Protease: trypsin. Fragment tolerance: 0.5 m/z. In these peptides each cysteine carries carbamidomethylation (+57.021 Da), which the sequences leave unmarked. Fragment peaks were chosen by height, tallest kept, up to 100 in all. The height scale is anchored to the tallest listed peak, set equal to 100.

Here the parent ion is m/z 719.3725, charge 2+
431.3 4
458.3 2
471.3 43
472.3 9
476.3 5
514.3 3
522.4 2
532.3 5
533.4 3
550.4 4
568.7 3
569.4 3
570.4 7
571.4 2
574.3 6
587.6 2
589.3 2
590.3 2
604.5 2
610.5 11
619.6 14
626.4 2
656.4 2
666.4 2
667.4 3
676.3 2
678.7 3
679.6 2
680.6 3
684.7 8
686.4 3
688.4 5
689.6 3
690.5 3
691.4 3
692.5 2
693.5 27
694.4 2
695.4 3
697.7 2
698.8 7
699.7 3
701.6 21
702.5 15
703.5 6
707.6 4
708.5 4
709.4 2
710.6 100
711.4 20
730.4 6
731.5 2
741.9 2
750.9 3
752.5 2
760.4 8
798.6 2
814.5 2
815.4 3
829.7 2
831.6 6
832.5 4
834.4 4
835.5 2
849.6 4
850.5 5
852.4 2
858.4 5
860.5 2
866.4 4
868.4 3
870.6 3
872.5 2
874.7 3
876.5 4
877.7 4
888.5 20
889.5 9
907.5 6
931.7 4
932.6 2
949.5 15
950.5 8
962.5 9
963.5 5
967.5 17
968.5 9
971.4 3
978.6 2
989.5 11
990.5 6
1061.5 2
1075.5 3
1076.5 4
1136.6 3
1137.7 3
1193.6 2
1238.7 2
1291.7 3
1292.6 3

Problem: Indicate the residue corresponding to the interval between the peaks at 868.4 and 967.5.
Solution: Gap 99.1: valine (V), residue mass 99.1.

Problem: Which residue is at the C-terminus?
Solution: Lysine, K.

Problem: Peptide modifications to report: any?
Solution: Modifications to report: none.

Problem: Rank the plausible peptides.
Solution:
1) SLTFTGTCVPNLK (high, 99%)

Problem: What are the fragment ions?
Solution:
- 431.3: b4-H2O
- 471.3: y4
- 472.3: y4 iso1
- 522.4: a5
- 532.3: b5-H2O
- 570.4: y5
- 571.4: y5 iso1
- 589.3: b6-H2O
- 610.5: y11-H2O(2+)
- 619.6: y11(2+)
- 708.5: b7
- 709.4: b7 iso1
- 710.6: prec-H2O(2+)
- 730.4: y6
- 731.5: y6 iso1
- 814.5: y7-NH3
- 868.4: b8
- 888.5: y8
- 889.5: y8 iso1
- 949.5: b9-H2O
- 950.5: b9-H2O iso1
- 967.5: b9
- 968.5: b9 iso1
- 989.5: y9
- 990.5: y9 iso1
- 1136.6: y10
- 1137.7: y10 iso1
- 1291.7: b12

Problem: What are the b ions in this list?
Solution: b7, b8, b9 and b12.

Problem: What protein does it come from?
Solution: TIR domain-containing protein (A0A8W8JY81), residues 96 to 108; number of other genes with the same peptide: 1.